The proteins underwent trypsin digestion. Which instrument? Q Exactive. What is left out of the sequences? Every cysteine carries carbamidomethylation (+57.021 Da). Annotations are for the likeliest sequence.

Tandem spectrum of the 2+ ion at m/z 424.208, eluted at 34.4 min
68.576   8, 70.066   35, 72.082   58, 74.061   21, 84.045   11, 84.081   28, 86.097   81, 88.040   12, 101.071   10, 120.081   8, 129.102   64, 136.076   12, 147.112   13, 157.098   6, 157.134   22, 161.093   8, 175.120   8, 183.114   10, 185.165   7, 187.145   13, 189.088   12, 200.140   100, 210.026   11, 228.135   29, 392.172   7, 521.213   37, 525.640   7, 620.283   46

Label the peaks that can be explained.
{"imm. V": 72.082, "imm. E-H2O": 84.045, "imm. L/I": 86.097, "y1": 175.120, "a2": 200.140, "b2": 228.135, "y3": 392.172, "y4": 521.213, "y5": 620.283}

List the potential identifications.
NLVECGR (confidence 0.95)

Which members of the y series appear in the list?
y1, y3, y4 and y5.

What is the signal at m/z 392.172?
Peak m/z 392.172 -> y3: the last 3 residues (CGR), charge 1+.

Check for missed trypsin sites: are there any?
Missed sites: 0.